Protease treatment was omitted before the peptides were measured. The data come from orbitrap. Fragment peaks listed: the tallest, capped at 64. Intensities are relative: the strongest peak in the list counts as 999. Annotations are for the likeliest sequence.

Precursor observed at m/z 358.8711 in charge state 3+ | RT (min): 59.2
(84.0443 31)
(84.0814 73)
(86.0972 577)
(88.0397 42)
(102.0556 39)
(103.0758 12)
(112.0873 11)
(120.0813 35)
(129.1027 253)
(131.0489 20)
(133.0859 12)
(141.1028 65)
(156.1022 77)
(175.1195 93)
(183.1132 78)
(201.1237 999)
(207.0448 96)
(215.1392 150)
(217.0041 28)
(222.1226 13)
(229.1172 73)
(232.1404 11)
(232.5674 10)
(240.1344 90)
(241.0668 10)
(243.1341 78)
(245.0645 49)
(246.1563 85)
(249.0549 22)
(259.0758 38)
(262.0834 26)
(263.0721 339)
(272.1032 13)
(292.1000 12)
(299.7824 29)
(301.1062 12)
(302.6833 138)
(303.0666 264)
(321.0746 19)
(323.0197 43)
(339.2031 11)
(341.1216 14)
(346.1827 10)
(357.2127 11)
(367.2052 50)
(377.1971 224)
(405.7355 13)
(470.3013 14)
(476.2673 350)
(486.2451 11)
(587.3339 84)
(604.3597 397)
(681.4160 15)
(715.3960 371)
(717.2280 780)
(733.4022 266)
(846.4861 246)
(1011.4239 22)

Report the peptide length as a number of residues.
The peptide has 9 residues.

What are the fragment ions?
- 84.0443: imm E-H2O
- 84.0814: imm K-NH3
- 86.0972: imm L/I
- 88.0397: a1
- 102.0556: imm E
- 112.0873: imm R-NH3
- 175.1195: y1
- 201.1237: a2
- 215.1392: int(IE-CO)
- 229.1172: b2
- 243.1341: int(IE)
- 246.1563: y2
- 302.6833: y5^2
- 339.2031: int(EKV-H2O)
- 357.2127: int(EKV)
- 367.2052: y6^2
- 377.1971: y3
- 476.2673: y4
- 587.3339: y5-NH3
- 604.3597: y5
- 715.3960: y6-H2O
- 733.4022: y6
- 846.4861: y7

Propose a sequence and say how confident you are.
DIIEKVMAR
Conf.: 99%

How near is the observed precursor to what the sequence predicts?
Error +1.1 ppm vs. calculated m/z 358.8707.

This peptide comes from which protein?
Tuberin (TSC2, P49815), residues 529 to 537.